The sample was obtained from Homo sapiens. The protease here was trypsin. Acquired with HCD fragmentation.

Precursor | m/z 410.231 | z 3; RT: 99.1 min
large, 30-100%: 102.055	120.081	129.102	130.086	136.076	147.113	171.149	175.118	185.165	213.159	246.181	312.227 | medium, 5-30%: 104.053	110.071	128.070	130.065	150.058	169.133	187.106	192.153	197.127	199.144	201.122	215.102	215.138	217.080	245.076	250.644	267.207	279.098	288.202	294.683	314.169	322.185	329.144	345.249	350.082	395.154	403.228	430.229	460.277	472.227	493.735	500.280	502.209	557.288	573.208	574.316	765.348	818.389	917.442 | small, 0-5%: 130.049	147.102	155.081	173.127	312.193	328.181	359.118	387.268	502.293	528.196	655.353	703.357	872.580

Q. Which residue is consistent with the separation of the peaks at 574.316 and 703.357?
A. Taking the difference yields 129.041, in agreement with glutamate (E), residue mass 129.043.

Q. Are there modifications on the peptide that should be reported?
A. No.

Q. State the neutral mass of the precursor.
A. Evaluating 3 × (m/z − 1.00728) gives 1227.671 Da.

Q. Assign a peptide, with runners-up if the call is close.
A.
1. LVVVDENDVVK | secure

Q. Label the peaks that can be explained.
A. 102.055 (immonium E); 129.102 (y1-H2O); 130.086 (y1-NH3); 147.113 (y1); 171.149 (internal VV-CO); 173.127 (y3 2+); 185.165 (a2); 187.106 (internal VD-CO); 199.144 (internal VV); 213.159 (b2); 215.102 (internal VD); 217.080 (internal DE-CO); 245.076 (internal DE); 246.181 (y2); 312.227 (b3); 314.169 (internal VVD); 329.144 (internal NDV); 345.249 (y3); 359.118 (internal DEN); 460.277 (y4); 557.288 (y5-NH3); 574.316 (y5); 703.357 (y6); 818.389 (y7); 917.442 (y8)

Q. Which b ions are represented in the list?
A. b2 and b3.

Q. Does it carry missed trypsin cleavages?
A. No, none.